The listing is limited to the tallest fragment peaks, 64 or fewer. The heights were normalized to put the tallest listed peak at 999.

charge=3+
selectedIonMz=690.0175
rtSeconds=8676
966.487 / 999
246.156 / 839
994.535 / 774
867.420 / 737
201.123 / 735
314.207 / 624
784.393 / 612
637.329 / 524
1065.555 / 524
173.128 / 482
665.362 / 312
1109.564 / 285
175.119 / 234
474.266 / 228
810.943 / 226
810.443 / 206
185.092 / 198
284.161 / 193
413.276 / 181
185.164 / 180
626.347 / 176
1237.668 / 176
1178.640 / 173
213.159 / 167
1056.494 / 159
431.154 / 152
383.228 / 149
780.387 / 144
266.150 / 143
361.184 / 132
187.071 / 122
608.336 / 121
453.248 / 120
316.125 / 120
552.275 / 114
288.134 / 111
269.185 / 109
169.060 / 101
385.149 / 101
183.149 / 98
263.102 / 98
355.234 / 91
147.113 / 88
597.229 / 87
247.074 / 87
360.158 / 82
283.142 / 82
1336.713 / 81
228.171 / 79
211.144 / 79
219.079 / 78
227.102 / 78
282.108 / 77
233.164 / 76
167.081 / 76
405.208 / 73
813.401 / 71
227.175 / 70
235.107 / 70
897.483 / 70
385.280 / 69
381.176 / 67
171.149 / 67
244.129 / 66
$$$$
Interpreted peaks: 175.119 (y1 +R) | 246.156 (y2 +A) | 361.184 (y3 +D) | 474.266 (y4 +L) | 637.329 (y5 +Y) | 784.393 (y6 +F) | 897.483 (y7 +L) | 994.535 (y8 +P) | 1109.564 (y9 +D) | 1237.668 (y10 +K) | 1336.713 (y11 +V) | 810.443 (y14^2 +PSV) | 187.071 (b2 +EG) | 169.060 (b2-H2O) | 316.125 (b3-H2O) | 431.154 (b4-H2O) | 1056.494 (b10-H2O) | 266.150 (int. PSV-H2O) | 284.161 (int. PSV) | 360.158 (int. FDP) | 383.228 (int. PSVV) | 626.347 (int. PSVVKD) | 810.943 (y14^2+i)
Rank 1: EGFDPSVVKDPLFYLDAR
Confidence in the match: 99%
Modified residues: none
Chemical formula: C96H142N22O29
Error: -0.3 ppm
Explained intensity: 42%
Cleavages seen: 13 of 17
Protein's organism: Mus musculus

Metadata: The sample under study is from Mus musculus. The sample: material: whole brain; genotype: wild type (Grb2 fl/fl control). Enzyme: trypsin. Acquisition details: instrument Q Exactive Plus, fragmentation HCD.